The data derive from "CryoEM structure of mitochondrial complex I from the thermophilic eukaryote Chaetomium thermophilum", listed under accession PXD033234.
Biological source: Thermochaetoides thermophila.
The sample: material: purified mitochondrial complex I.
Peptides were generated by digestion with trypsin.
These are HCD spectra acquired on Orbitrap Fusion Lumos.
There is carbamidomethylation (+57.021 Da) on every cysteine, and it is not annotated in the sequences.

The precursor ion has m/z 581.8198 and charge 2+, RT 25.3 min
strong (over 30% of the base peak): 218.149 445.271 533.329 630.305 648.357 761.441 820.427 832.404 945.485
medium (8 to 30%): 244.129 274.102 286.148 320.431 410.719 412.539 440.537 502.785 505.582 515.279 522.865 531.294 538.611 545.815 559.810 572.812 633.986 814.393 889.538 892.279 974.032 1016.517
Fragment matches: y7 at 761.441, y2 at 218.149, y6 at 648.357, y8(2+) at 445.271, b9 at 945.485, b6 at 630.305, b8 at 832.404, y5 at 533.329, y10(2+) at 531.294, b5 at 515.279, y8 at 889.538, b10 at 1016.517, b8-18 at 814.393, y9(2+) at 502.785, parent-18(2+) at 572.812, int(DK) at 244.129, b3 at 274.102
Leading candidate: TGDKLDTTLAK (near certain)
Modifications: none | Calculated mass: 1161.6241 Da | Matched intensity: 70% | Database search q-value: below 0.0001 | Taxon: Chaetomium thermophilum | Observed mass: 1161.625 Da | Order not fixed by the main ion series: none